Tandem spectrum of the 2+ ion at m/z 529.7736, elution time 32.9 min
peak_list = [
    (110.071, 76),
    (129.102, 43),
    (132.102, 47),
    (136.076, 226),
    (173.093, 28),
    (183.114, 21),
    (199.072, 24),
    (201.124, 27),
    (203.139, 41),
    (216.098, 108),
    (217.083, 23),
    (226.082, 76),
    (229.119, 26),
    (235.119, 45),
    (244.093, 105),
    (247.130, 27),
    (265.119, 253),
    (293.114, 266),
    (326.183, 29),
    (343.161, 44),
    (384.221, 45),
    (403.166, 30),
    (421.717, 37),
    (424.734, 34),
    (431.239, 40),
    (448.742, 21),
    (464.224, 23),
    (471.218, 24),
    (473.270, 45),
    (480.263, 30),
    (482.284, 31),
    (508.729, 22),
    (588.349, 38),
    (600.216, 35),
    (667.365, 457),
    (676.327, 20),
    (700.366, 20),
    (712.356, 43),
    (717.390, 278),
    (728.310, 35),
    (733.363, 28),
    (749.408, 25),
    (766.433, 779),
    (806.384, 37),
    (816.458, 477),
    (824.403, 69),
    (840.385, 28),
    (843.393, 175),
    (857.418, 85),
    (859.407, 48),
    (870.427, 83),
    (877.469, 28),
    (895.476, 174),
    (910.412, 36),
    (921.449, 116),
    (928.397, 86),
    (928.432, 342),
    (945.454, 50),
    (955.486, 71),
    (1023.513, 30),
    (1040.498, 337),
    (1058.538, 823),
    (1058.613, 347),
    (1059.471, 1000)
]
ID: YEVGQRHGL, 99%
Mods: none | Elemental formula: C46H71N15O14 | Share of listed intensity explained: 42% | Backbone bonds with an ion: 7 of 8 | Species: Homo sapiens | Measured neutral mass: 1057.533 Da | Order not shown by the fragments: G4-Q5
Matched peaks:
mz,ion
110.07,imm. H
132.10,y_1
136.08,imm. Y
265.12,a_2
293.11,b_2
326.18,y_3
464.22,b_8++
482.28,y_4
667.37,y_6
733.36,b_6
749.41,y_7-NH3
766.43,y_7
870.43,b_7
877.47,y_8-H2O
895.48,y_8
910.41,b_8-NH3
1058.54,p
Probably mixed in: NEVERTQAL, 2+, precursor 530.28. Ions: y_2 203.14, b_2 244.09, b_3 343.16, y_5 588.35, y_6 717.39, y_7 816.46, b_7 857.42

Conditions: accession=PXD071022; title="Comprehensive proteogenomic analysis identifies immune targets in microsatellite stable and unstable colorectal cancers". Sample from Homo sapiens. The sample: material: primary tumor tissue (large intestine); clinical group: colorectal adenocarcinoma; extract: HLA class I peptides (W6/32 immunoprecipitation). Note that the peptides were measured with no protease digestion. The instrument in this experiment was Orbitrap Ascend.